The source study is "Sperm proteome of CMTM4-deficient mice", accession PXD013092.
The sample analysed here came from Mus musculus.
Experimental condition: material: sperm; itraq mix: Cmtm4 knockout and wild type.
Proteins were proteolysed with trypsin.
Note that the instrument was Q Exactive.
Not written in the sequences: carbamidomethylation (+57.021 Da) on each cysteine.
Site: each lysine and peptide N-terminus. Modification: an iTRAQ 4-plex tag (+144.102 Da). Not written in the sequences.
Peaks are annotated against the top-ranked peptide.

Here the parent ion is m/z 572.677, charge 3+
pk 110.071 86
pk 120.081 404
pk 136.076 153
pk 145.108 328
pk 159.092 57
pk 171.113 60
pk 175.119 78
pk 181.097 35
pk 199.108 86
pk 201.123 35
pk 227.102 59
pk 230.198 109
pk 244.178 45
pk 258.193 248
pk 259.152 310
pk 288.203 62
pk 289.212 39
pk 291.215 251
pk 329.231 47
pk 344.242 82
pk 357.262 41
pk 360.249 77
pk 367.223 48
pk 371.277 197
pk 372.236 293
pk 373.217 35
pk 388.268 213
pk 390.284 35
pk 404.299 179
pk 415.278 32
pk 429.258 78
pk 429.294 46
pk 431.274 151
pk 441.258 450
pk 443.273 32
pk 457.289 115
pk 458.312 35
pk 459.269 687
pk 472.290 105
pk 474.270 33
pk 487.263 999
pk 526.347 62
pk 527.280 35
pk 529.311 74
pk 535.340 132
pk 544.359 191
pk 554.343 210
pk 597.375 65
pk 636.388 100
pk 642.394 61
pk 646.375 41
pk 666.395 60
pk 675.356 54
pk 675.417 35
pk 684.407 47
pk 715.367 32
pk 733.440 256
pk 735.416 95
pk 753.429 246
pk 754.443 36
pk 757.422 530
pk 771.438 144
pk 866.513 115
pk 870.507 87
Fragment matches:
mz,ion
291.215,y(1)
404.299,y(2)
535.340,y(3)
636.388,y(4)
733.440,y(5)
367.223,y(5)++
244.178,b(1)
357.262,b(2)
472.290,b(3)
529.311,b(4)
642.394,b(5)
757.422,b(6)
870.507,b(7)
145.108,cleaved tag
Call: VIDGLDLLPTMLK
Reliability: confident
Mods: only the fixed ones; Intensity explained: 24%; Backbone bonds with an ion: 12 of 12; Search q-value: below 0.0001; Protein match: N-acetylgalactosamine-6-sulfatase (Galns, Q571E4); Organism: Mus musculus